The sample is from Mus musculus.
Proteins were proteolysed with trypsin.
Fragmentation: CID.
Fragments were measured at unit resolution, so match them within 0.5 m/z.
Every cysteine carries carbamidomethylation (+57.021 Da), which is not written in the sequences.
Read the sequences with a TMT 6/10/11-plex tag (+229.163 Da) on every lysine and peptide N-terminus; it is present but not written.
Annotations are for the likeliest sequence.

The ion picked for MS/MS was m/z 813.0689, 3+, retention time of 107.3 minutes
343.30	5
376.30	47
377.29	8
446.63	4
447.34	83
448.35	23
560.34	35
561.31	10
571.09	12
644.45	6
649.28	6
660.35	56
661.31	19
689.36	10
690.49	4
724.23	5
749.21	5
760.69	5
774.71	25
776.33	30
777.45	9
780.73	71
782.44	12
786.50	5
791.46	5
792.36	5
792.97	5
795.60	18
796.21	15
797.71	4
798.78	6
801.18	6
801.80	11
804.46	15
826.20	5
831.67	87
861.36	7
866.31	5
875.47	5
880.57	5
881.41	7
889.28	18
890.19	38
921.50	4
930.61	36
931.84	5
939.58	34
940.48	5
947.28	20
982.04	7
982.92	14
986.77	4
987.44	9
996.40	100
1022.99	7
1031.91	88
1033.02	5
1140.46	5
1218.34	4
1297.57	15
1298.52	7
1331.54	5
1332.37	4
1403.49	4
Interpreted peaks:
376.30,y1+
447.34,y2+
560.34,y3+
689.36,y4+
776.33,y5+
1140.46,y8+
571.09,y8++
889.28,y13++
343.30,b1+
660.35,b4+
1297.57,b9+
649.28,b9++
831.67,b12++
996.40,b15++
1031.91,b16++
921.50,y6-H2O+
782.44,b12-H3PO4++
930.61,b14-H2O++
947.28,b15-H3PO4++
982.92,b16-H3PO4++
939.58,y6+ or b14++
987.44,b15-H2O++ or b15-NH3++
780.73,p-H3PO4+++
377.29,y1+ M+1
448.35,y2+ M+1
561.31,y3+ M+1
661.31,b4+ M+1
690.49,y4+ M+1
777.45,y5+ M+1
1298.52,b9+ M+1
Best hit: LSTEPS(ph)PEFSNYSEIAK, 0.98
Mods: phosphorylation on S6
Molecular formula: C100[13C]8H168N21[15N]2O38P
Calculated mass: 2436.1867 Da
Mass error: -0.8 ppm
Source protein: Reticulon-4 (Rtn4, Q99P72)
Location: 685-701
Taxon: Mus musculus
Measured neutral mass: 2436.185 Da
Order not fixed by the main ion series: S2-E4, P5-F9, S10-Y12